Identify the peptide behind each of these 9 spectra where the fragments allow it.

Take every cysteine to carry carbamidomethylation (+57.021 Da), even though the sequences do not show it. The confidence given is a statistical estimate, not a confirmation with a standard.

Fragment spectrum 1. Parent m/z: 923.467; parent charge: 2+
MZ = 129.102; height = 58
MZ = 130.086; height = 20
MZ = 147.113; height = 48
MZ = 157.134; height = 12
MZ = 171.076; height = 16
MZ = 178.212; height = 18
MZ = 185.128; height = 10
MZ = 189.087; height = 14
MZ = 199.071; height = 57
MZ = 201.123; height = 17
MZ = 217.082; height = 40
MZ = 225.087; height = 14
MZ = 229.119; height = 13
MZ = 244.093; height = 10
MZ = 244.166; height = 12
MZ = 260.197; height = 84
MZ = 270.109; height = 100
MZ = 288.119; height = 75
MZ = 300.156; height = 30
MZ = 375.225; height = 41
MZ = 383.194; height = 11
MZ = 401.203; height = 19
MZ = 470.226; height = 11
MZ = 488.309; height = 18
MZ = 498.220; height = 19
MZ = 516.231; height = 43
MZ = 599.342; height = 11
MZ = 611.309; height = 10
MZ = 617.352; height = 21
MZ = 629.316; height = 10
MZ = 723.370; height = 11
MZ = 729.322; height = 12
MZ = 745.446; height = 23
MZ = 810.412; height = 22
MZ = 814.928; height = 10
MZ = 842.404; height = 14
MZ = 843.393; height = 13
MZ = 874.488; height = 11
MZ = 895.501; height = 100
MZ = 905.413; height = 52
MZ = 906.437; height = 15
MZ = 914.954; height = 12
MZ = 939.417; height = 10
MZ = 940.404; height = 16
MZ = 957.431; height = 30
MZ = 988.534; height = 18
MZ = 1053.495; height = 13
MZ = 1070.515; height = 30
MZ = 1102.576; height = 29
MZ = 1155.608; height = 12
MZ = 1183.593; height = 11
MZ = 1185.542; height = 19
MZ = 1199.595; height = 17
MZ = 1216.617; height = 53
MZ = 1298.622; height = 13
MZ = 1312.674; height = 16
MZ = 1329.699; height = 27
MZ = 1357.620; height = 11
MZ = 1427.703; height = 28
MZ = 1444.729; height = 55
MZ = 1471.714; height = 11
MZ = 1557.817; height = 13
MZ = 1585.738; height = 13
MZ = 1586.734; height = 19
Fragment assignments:
  129.102 y1-H2O
  130.086 y1-NH3
  147.113 y1
  157.134 internal AL-CO
  185.128 internal AL
  189.087 a2
  199.071 b2-H2O
  201.123 internal LD-CO
  217.082 b2
  229.119 internal LD
  244.093 internal NE
  260.197 y2
  270.109 b3-H2O
  288.119 b3
  300.156 internal ALD
  375.225 y3
  383.194 b4-H2O
  401.203 b4
  488.309 y4
  498.220 b5-H2O
  516.231 b5
  599.342 y5-H2O
  611.309 b6-H2O
  617.352 y5
  629.316 b6
  745.446 y6
  814.928 y14++
  874.488 y7
  988.534 y8
  1102.576 y9
  1199.595 y10-NH3
  1216.617 y10
  1312.674 y11-NH3
  1329.699 y11
  1357.620 b12
  1427.703 y12-NH3
  1444.729 y12
  1557.817 y13
  1585.738 b14
  1586.734 b14 isotope
Best hit: N[Deamidated]TALDLNNNEKEIDLK isolated at M+1
Chance of being right: 0.99
Other candidates: none

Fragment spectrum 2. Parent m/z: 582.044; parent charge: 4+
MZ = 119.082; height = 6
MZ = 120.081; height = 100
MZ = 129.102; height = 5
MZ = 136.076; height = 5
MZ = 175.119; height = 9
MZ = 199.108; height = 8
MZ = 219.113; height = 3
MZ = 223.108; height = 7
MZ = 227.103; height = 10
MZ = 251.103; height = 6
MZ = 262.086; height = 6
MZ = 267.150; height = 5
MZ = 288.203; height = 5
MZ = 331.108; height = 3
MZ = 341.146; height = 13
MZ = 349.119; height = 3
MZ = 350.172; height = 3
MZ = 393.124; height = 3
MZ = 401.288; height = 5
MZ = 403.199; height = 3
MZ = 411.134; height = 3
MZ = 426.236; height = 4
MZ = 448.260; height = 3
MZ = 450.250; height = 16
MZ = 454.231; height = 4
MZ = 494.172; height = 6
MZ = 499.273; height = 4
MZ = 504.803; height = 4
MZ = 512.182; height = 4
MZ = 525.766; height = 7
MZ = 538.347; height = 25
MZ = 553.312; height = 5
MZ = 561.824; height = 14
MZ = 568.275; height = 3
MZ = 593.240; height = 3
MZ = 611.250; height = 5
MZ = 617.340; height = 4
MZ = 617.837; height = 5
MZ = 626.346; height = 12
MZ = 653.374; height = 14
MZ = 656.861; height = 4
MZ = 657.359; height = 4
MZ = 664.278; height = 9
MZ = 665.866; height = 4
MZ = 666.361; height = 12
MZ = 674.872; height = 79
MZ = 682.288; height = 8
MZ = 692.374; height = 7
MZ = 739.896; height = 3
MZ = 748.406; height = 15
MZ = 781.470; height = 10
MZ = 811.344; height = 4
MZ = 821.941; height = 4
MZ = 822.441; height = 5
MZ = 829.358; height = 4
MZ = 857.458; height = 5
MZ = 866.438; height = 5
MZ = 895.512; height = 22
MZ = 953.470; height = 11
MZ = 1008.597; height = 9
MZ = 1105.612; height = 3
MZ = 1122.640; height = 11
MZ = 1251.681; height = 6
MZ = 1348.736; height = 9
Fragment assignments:
  120.081 immonium F
  136.076 immonium Y
  175.119 y1
  199.108 internal PE-CO
  219.113 internal AF
  223.108 internal SY-CO
  227.103 internal PE
  251.103 internal SY
  262.086 b2
  288.203 y2
  331.108 b3-H2O
  341.146 internal PEN
  349.119 b3
  350.172 internal SYV
  393.124 internal CSY-H2O
  401.288 y3
  411.134 internal CSY
  448.260 y7++
  450.250 y11+++
  454.231 internal PENL
  494.172 b4-H2O
  499.273 y12+++
  504.803 y8++
  512.182 b4
  538.347 y4
  553.312 y9-NH3++
  561.824 y9++
  568.275 internal PENLN
  593.240 b5-H2O
  611.250 b5
  617.340 y10-H2O++
  617.837 y10-NH3++
  626.346 y10++
  653.374 y5
  664.278 b6-H2O
  665.866 y11-H2O++
  666.361 y11-NH3++
  674.872 y11++
  682.288 b6
  739.896 y12-NH3++
  748.406 y12++
  781.470 y6
  811.344 b7-H2O
  821.941 y13++
  822.441 y13++ isotope
  829.358 b7
  857.458 y14++
  895.512 y7
  1008.597 y8
  1105.612 y9-NH3
  1122.640 y9
  1251.681 y10
  1348.736 y11
Best hit: TCSYVAFFPENLNKDHLLR isolated at M+1
Chance of being right: 0.99
Other candidates: none

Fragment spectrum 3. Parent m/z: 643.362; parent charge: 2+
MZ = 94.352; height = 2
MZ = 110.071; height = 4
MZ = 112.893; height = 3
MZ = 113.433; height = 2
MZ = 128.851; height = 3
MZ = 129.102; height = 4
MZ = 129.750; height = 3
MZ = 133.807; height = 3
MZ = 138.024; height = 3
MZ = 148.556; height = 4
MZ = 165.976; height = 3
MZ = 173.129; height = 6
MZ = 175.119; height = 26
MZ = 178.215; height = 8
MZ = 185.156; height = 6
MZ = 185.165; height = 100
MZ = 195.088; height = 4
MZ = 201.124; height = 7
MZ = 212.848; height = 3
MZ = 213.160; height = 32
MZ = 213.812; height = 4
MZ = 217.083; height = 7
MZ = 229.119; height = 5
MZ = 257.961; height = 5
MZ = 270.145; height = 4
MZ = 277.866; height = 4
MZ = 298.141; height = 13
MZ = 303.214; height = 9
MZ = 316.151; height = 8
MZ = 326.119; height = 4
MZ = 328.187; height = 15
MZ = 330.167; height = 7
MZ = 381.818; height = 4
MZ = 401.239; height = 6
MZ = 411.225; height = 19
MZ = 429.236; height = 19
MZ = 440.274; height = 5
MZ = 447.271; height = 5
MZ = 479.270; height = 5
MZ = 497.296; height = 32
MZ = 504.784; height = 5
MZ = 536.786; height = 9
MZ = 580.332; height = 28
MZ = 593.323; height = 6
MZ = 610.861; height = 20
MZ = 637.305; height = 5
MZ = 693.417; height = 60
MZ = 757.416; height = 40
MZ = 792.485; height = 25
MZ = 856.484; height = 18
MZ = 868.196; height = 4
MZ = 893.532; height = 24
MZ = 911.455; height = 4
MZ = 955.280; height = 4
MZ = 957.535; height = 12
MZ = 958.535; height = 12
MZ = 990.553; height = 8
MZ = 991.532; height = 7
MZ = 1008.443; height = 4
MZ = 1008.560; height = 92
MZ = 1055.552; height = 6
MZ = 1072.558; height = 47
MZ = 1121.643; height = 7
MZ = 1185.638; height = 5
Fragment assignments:
  110.071 immonium H
  173.129 internal TV-CO
  175.119 y1
  185.165 a2
  195.088 internal GH
  201.124 internal TV
  213.160 b2
  217.083 internal DT
  229.119 internal ID
  298.141 internal DTV-H2O
  303.214 y2
  316.151 internal DTV
  328.187 b3
  330.167 internal IDT
  401.239 a4
  411.225 b4-H2O
  429.236 b4
  440.274 y3
  447.271 y8-CH4SO++
  479.270 y8++
  497.296 y4
  504.784 y9-CH4SO++
  536.786 y9++
  580.332 y5-CH4SO
  593.323 y10++
  610.861 p-CH4SO++
  693.417 y6-CH4SO
  757.416 y6
  792.485 y7-CH4SO
  856.484 y7
  893.532 y8-CH4SO
  957.535 y8
  958.535 y8 isotope
  1008.560 y9-CH4SO
  1072.558 y9
  1121.643 y10-CH4SO
  1185.638 y10
Best hit: VIDTVIM[Oxidation]GHKR isolated at M+1
Chance of being right: 0.99
Other candidates: none

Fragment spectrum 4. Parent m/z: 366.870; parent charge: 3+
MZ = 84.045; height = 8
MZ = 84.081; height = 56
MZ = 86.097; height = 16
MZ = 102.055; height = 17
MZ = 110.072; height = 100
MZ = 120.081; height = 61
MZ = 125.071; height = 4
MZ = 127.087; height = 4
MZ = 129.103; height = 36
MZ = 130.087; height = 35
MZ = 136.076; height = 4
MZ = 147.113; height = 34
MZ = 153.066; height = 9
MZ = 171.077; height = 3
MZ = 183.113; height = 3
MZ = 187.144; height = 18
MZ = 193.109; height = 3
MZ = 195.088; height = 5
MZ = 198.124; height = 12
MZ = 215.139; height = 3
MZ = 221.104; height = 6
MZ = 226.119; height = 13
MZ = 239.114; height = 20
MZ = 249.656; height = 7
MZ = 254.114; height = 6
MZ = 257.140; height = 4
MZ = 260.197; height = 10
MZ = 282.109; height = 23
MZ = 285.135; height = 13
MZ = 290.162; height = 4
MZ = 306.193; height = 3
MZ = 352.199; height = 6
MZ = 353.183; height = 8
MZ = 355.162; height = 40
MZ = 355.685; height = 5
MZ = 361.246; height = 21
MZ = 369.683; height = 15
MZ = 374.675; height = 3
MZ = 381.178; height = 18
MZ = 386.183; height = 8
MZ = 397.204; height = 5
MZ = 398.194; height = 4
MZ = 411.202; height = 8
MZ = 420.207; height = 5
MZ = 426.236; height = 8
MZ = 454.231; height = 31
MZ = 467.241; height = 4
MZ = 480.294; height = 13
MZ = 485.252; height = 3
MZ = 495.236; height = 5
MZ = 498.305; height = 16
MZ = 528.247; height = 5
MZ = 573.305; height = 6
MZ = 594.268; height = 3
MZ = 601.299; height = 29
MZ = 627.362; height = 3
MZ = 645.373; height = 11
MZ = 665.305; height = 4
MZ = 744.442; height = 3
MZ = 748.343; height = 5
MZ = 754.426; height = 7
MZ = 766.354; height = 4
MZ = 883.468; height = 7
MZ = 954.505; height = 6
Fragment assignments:
  84.081 immonium K-NH3
  86.097 immonium L/I
  110.072 immonium H
  129.103 y1-H2O
  130.087 y1-NH3
  147.113 y1
  249.656 y4++
  260.197 y2
  352.199 internal HTI
  361.246 y3
  369.683 b6++
  411.202 b7-H2O++
  420.207 b7++
  480.294 y4-H2O
  498.305 y4
  573.305 a5
  601.299 b5
Best hit: W[Oxidation]IDLGHTIK
Chance of being right: 0.98
Other candidates: none

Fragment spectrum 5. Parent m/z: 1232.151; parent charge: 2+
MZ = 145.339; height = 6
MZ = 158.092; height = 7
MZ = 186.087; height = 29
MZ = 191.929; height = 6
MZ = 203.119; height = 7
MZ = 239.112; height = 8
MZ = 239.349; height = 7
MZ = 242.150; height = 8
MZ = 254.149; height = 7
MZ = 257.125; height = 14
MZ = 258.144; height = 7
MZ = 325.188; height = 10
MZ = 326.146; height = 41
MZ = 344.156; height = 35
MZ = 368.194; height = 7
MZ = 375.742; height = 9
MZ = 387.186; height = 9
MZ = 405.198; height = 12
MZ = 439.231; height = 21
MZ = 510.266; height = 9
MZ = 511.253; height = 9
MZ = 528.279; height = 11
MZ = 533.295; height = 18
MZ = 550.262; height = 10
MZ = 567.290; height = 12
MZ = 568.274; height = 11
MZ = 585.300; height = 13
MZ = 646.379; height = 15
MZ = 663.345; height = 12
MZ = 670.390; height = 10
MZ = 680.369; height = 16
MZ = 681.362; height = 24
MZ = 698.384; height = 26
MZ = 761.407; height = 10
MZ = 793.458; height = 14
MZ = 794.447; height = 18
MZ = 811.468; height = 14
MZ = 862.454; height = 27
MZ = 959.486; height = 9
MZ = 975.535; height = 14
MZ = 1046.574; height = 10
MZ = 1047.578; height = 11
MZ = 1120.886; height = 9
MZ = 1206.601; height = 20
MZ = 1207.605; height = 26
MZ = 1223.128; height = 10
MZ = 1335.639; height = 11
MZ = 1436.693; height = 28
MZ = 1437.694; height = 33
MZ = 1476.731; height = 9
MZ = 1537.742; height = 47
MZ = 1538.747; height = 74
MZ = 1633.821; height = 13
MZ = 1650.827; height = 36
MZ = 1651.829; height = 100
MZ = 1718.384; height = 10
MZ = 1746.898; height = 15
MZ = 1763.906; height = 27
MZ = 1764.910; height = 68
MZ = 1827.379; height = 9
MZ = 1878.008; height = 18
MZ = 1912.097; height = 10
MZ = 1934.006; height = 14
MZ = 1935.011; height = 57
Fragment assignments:
  158.092 a2
  186.087 b2
  239.112 b3-H2O
  242.150 internal IAG
  257.125 b3
  258.144 y2-H2O
  326.146 b4-H2O
  344.156 b4
  387.186 y3-H2O
  405.198 y3
  439.231 b5-H2O
  510.266 b6-H2O
  511.253 b6-NH3
  528.279 b6
  533.295 y4
  567.290 b7-H2O
  568.274 b7-NH3
  585.300 b7
  646.379 y5
  670.390 a8
  680.369 b8-H2O
  681.362 b8-NH3
  698.384 b8
  761.407 y6
  793.458 b9-H2O
  794.447 b9-NH3
  811.468 b9
  862.454 y7
  975.535 y8
  1046.574 y9
  1047.578 y9 isotope
  1206.601 y10
  1207.605 y10 isotope
  1335.639 y11
  1436.693 y12
  1437.694 y12 isotope
  1537.742 y13
  1538.747 y13 isotope
  1650.827 y14
  1651.829 y14 isotope
  1746.898 y15-NH3
  1763.906 y15
  1764.910 y15 isotope
  1934.006 y17
  1935.011 y17 isotope
Best hit: NAASIAGLLLTTECAITDIKEEK isolated at M+2
Chance of being right: 0.99
Other candidates: none

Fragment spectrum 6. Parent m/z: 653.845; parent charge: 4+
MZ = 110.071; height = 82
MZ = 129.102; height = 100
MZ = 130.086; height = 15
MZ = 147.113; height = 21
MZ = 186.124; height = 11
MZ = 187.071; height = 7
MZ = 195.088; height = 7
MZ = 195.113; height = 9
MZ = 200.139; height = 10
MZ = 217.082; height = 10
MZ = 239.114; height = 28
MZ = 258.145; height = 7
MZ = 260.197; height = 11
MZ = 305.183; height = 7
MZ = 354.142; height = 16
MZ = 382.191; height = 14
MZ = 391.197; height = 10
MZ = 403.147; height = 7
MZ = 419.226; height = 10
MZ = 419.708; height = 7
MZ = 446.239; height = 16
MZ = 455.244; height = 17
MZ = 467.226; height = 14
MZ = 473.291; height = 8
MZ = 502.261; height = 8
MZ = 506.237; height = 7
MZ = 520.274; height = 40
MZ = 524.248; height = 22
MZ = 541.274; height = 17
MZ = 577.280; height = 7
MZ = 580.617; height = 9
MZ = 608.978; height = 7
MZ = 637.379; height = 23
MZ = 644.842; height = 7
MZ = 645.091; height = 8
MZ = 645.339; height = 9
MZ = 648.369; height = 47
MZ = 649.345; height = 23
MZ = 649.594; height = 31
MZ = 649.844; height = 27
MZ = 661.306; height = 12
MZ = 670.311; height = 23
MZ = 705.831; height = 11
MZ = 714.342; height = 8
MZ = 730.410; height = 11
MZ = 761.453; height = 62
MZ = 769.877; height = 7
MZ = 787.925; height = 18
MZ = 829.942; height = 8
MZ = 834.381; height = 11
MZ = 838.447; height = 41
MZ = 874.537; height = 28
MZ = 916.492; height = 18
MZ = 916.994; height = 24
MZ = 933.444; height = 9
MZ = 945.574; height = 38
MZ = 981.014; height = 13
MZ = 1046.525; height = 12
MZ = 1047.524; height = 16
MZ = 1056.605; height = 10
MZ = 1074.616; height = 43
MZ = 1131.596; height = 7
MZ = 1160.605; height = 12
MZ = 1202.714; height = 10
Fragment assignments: no ion series assigned
Best hit: none found

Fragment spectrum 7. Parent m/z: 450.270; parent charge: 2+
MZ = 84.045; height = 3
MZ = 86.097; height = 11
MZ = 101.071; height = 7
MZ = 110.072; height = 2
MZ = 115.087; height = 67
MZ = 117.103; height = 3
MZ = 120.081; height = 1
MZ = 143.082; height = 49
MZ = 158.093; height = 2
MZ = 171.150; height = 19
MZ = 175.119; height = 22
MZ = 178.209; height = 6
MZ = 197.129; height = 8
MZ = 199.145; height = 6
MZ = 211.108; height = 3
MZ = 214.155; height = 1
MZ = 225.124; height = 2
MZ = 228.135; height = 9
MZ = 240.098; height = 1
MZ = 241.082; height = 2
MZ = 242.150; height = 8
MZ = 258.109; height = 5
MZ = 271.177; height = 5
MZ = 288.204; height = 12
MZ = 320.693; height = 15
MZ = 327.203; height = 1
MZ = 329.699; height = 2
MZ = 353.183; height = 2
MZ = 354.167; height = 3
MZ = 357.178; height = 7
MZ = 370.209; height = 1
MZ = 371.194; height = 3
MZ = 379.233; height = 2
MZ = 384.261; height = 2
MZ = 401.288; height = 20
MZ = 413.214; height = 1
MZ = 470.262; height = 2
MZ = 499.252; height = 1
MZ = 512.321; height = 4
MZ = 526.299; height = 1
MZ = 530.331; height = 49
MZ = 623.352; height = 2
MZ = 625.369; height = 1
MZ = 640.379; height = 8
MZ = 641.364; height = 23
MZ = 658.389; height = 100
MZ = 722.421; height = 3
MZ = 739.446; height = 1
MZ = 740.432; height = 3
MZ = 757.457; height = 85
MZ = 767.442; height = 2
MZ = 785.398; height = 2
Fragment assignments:
  84.045 immonium E-H2O
  86.097 immonium L/I
  101.071 immonium Q
  158.093 y1-NH3
  175.119 y1
  228.135 internal VQ
  240.098 internal QE-H2O
  258.109 internal QE
  271.177 y2-NH3
  288.204 y2
  320.693 y5-H2O++
  329.699 y5++
  353.183 internal QEI-H2O
  357.178 internal VQE
  371.194 internal QEI
  379.233 y6++
  384.261 y3-NH3
  401.288 y3
  470.262 internal VQEI
  512.321 y4-H2O
  530.331 y4
  640.379 y5-H2O
  641.364 y5-NH3
  658.389 y5
  739.446 y6-H2O
  740.432 y6-NH3
  757.457 y6
Best hit: [Acetyl]-VVQEILR isolated at M+1
Chance of being right: 0.90
Other candidates: none

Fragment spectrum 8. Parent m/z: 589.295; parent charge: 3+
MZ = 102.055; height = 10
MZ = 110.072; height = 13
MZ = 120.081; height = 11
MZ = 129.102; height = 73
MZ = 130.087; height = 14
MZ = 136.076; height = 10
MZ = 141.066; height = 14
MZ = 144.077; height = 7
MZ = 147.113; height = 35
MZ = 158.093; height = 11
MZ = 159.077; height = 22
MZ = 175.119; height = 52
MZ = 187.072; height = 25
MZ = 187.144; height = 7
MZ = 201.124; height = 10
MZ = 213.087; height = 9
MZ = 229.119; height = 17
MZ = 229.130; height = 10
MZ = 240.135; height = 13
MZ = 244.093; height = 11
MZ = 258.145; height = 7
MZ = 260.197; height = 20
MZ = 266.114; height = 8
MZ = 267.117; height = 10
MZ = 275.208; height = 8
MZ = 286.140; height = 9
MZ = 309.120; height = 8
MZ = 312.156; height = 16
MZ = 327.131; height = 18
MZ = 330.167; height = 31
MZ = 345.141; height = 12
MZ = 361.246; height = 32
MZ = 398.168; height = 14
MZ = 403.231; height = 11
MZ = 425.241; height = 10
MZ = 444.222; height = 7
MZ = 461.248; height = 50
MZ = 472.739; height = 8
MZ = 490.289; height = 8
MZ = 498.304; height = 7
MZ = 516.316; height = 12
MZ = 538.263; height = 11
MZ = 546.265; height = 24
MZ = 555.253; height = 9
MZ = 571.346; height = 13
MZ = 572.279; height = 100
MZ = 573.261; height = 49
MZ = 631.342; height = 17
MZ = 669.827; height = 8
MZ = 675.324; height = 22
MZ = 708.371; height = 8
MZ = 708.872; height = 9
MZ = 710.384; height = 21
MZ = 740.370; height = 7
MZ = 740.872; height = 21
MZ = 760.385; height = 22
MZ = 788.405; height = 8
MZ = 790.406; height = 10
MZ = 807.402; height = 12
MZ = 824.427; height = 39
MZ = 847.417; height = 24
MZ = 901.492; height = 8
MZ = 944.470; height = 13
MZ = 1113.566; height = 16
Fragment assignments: no ion series assigned
Best hit: not identified

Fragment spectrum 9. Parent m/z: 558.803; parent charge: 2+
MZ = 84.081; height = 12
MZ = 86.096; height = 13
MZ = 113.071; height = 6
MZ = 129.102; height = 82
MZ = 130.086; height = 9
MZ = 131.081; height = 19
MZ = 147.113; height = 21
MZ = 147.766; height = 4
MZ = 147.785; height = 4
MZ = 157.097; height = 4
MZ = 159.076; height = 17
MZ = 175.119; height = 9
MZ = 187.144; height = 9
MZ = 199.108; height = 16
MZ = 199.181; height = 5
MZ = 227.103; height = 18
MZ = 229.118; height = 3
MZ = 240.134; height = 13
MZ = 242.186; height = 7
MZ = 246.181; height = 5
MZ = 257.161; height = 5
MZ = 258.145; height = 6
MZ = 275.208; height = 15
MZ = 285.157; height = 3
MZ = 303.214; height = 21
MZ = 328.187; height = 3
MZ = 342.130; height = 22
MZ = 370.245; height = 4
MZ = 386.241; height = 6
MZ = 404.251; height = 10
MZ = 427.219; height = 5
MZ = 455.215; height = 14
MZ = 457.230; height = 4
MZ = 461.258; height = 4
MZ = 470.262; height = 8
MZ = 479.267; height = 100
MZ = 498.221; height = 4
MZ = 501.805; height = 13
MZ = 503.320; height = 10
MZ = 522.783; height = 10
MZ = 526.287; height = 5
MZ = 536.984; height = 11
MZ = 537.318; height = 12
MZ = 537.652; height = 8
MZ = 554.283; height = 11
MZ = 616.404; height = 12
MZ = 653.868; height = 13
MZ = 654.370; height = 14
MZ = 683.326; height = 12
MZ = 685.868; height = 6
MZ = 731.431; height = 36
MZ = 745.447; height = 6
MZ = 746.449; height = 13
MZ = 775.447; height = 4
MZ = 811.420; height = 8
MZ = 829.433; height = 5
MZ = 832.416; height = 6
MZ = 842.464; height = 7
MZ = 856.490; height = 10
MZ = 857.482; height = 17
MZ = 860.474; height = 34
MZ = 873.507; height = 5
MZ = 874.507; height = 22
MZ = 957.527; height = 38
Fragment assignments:
  84.081 immonium K-NH3
  86.096 immonium L/I
  129.102 y1-H2O
  130.086 y1-NH3
  147.113 y1
  503.320 y4
  616.404 y5
  731.431 y6
  842.464 y7-H2O
  860.474 y7
Best hit: [Acetyl]-NVEDIKLN[Deamidated]K isolated at M+1
Chance of being right: 0.99
Other candidates: none

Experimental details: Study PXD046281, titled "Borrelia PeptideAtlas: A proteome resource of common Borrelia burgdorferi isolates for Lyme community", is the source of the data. The sample originates from Borreliella burgdorferi.